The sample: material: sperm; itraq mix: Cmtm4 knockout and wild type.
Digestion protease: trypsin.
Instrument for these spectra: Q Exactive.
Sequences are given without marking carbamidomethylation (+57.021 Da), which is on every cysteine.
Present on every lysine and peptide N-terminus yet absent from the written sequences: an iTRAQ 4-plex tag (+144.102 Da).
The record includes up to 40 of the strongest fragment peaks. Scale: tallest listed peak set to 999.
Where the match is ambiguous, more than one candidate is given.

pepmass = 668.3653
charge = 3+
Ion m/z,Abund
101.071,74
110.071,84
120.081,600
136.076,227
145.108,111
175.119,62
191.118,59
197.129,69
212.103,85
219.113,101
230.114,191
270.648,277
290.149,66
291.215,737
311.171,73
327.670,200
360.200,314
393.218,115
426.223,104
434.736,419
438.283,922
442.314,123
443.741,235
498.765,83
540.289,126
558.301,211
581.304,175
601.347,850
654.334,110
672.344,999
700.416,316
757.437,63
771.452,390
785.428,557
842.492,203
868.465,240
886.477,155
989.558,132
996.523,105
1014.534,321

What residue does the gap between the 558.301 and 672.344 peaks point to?
Peak-to-peak difference 114.043; matches asparagine (N), residue mass 114.043.

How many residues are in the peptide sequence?
A total of 15 residues.

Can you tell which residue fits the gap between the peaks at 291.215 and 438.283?
That is a gap of 147.068, so it matches phenylalanine (F) (residue mass 147.068).

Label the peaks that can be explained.
y1 291.215
y2 438.283
y3 601.347
y4 700.416
y5 771.452
y6 842.492
y7 989.558
b2 360.200
b4 558.301
b5 672.344
b6 785.428
b7 886.477
b8 1014.534
b4-H2O 540.289
b5-H2O 654.334
b7-H2O 868.465
b8-H2O 996.523
a6 757.437
internal-FA-CO 191.118
internal-NP 212.103
internal-FA 219.113
internal-TQ 230.114
internal-FAA 290.149
imm Q 101.071
imm F 120.081
imm Y 136.076
tag ion 145.108

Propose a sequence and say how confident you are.
TNPTNITQFAAVYFK
Confidence: near certain, 99%
Alternatives: n/a

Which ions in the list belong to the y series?
y1, y2, y3, y4, y5, y6 and y7.

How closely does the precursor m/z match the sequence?
Calculated m/z 668.3662 implies an error of -1.3 ppm.